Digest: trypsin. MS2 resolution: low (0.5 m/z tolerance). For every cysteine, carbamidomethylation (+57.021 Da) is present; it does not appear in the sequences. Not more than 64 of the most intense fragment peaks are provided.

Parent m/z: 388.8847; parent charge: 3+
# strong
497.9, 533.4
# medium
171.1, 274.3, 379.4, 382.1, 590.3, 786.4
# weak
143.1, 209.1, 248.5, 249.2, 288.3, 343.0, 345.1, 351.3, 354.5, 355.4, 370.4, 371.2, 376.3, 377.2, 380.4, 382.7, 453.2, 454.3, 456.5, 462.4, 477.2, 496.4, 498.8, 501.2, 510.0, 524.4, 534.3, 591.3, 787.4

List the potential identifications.
VAAHPVLSQDK - 99%

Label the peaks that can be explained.
m/z 143.1: a2
m/z 171.1: b2
m/z 288.3: b6^2
m/z 462.4: y8^2
m/z 477.2: y4
m/z 497.9: y9^2
m/z 533.4: y10^2
m/z 590.3: y5
m/z 591.3: y5 M+1
m/z 786.4: y7
m/z 787.4: y7 M+1

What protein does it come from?
Sorting nexin-4 (CGI_10013637, K1QVP1), residues 146 to 156 (shared; other genes: 1).

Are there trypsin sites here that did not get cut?
No.